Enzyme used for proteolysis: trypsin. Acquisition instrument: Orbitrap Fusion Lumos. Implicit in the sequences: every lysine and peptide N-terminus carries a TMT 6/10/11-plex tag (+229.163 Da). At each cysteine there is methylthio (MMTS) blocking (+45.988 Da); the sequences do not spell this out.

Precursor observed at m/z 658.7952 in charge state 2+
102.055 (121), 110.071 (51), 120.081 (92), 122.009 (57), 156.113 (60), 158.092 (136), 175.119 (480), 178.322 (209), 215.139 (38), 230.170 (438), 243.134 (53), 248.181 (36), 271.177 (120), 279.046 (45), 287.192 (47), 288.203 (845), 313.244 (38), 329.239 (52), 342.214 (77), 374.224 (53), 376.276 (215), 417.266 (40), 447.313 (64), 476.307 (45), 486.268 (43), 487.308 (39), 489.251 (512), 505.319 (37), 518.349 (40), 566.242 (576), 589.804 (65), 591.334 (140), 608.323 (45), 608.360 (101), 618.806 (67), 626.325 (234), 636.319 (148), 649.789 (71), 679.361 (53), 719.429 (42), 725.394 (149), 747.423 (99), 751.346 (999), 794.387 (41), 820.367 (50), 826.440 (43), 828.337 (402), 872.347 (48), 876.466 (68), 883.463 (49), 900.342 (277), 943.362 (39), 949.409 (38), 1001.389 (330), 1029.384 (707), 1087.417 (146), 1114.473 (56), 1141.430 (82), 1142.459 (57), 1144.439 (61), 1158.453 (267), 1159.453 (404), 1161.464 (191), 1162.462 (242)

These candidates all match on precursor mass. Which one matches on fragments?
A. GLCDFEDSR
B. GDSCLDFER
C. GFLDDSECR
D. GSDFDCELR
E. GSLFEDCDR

D fits best. Count of matched b and y ions: 3 for A, 6 for B, 3 for C, 13 for D and 6 for E.

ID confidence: firm, 99%
Fragment assignments: 102.055 (immonium E), 120.081 (immonium F), 158.092 (y1-NH3), 175.119 (y1), 215.139 (int EL-CO), 230.170 (whole tag), 243.134 (int EL), 271.177 (y2-NH3), 279.046 (int CE), 287.192 (b1), 288.203 (y2), 374.224 (b2), 489.251 (b3), 566.242 (y4), 608.323 (a4), 636.319 (b4), 649.789 (precursor-H2O^2), 751.346 (b5), 828.337 (y6), 872.347 (a6), 900.342 (b6), 943.362 (y7), 1001.389 (a7), 1029.384 (b7), 1114.473 (a8), 1142.459 (b8)